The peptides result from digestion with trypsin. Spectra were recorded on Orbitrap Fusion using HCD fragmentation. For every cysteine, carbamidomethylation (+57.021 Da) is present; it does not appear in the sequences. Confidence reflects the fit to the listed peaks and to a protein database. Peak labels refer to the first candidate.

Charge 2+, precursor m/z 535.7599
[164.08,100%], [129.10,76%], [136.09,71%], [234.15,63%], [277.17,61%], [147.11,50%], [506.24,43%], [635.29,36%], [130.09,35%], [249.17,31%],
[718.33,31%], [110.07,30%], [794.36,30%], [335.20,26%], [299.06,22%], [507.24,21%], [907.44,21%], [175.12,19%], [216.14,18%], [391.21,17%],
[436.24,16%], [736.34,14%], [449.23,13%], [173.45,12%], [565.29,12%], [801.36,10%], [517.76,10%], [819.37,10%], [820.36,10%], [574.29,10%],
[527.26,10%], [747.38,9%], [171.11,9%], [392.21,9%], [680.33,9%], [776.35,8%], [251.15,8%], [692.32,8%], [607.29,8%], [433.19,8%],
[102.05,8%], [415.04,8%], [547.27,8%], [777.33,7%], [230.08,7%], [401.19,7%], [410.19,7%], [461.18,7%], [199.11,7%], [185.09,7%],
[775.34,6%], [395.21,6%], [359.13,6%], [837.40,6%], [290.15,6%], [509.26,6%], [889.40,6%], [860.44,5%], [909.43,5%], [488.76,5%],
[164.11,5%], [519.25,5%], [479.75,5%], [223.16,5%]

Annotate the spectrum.
- y1, 147.11
- y2, 234.15
- y3, 335.20
- y4, 436.24
- y5, 565.29
- y6, 680.33
- y7, 794.36
- y8, 907.44
- b1, 164.08
- b2, 277.17
- b3, 391.21
- b4, 506.24
- b5, 635.29
- b6, 736.34
- y1-H2O, 129.10
- y1-NH3, 130.09
- y2-H2O, 216.14
- y5-H2O, 547.27
- y7-H2O, 776.35
- y7-NH3, 777.33
- b6-H2O, 718.33
- b7-H2O, 819.37
- b7-NH3, 820.36
- b7-H2O²⁺, 410.19
- a1, 136.09
- a2, 249.17
- a5, 607.29
- internal ND, 230.08
- imm E, 102.05
- imm H, 110.07

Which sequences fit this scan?
[Delta:H(2)C(2)]-HLNDETTSK (fairly high)

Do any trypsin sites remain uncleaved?
Missed cleavages: none.

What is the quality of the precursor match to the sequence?
m/z calculated: 535.7593. Resulting error: +1.2 ppm.

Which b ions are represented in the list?
b1, b2, b3, b4, b5 and b6.